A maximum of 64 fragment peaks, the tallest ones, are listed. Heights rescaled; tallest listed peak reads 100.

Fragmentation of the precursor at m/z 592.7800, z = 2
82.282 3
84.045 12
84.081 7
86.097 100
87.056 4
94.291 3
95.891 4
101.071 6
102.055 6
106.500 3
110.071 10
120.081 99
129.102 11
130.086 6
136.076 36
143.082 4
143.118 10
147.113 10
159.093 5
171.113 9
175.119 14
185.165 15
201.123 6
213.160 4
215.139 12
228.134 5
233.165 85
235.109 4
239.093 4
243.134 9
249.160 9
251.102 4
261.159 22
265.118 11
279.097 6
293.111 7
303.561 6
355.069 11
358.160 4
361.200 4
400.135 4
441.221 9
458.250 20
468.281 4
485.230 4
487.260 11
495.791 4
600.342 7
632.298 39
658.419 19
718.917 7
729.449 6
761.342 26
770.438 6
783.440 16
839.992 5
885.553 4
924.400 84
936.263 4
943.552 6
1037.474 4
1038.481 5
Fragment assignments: 175.119 = y1 +R, 361.200 = y2 +W, 458.250 = y3 +P, 632.298 = y4 +C(pam), 761.342 = y5 +E, 924.400 = y6 +Y, 1037.474 = y7 +L, 261.159 = b2 +FL, 441.221 = y3-NH3, 233.165 = a2, 265.118 = internal YE-CO, 293.111 = internal YE, 84.045 = imm. E-H2O, 86.097 = imm. L/I, 102.055 = imm. E, 120.081 = imm. F, 136.076 = imm. Y, 159.093 = imm. W, 1038.481 = y7+i
Assignment: FLYEC(pam)PWR
Confidence: very high, 99%
Not ruled out: none found
Modifications: propionamide on C5
Molecular formula: C57H77N13O13S
Theoretical neutral mass: 1183.5485 Da
Precursor error: -2.5 ppm
Matched intensity: 66%
Bond coverage: 7 of 7
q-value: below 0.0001
From protein: Pyruvate carboxylase, mitochondrial (PC, Q29RK2)
Residues: 618-625
Taxon: Bos taurus
Stretches of unproven order: none

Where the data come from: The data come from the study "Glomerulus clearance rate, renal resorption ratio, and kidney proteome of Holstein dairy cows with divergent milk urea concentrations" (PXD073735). This one is from Bos taurus. Experimental condition: strain: German Holstein; material: kidney cortex and medulla; medium: total mixed ration, 15% crude protein. The peptides result from digestion with trypsin. Acquisition was done on Q Exactive HF.